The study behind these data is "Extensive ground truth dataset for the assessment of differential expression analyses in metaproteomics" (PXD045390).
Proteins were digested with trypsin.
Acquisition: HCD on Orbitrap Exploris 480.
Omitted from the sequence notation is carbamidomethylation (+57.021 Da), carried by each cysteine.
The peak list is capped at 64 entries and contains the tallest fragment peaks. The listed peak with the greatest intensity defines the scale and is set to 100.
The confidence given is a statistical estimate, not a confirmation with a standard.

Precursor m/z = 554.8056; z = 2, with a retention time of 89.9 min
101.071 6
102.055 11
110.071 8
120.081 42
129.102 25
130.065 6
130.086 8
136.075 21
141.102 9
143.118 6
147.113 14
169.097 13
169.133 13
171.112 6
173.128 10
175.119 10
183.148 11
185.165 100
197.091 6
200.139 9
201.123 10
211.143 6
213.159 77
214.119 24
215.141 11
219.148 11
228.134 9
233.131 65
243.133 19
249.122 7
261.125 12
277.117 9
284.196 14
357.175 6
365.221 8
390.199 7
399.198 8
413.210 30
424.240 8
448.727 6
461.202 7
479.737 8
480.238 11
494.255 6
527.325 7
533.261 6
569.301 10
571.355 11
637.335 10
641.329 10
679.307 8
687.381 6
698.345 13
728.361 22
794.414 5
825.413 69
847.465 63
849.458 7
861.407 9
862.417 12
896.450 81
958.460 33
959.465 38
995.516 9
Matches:
#1 LVAPSFEFAK - near certain
Precursor mass error: +0.2 ppm | Explained intensity: 54% | Cleavages seen: 8 of 9 | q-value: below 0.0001 | Residues the ladder does not order: F8-A9
Fragment annotation: 185.165 [a2+], 896.450 [y8+], 213.159 [b2+], 825.413 [y7+], 120.081 [imm. F], 413.210 [y7++], 129.102 [y1-H2O+], 728.361 [y6+], 147.113 [y1+], 284.196 [b3+], 169.097 [AP internal], 102.055 [imm. E], 201.123 [y2-NH3+], 641.329 [y5+], 141.102 [AP-CO internal], 995.516 [y9+], 277.117 [FE internal], 200.139 [y2-H2O+], 365.221 [y3+], 130.086 [y1-NH3+], 679.307 [PSFEFA internal], 461.202 [PSFE internal], 249.122 [FE-CO internal], 171.112 [VA internal], 143.118 [VA-CO internal], 494.255 [y4+], 448.727 [y8++]
Looks chimeric with: VNLEFVPYEGLHDK [z=3] - 214.119 [b2+], 399.198 [y3+], 569.301 [y5+], 698.345 [y6+], 861.407 [y7+], 958.460 [y8+]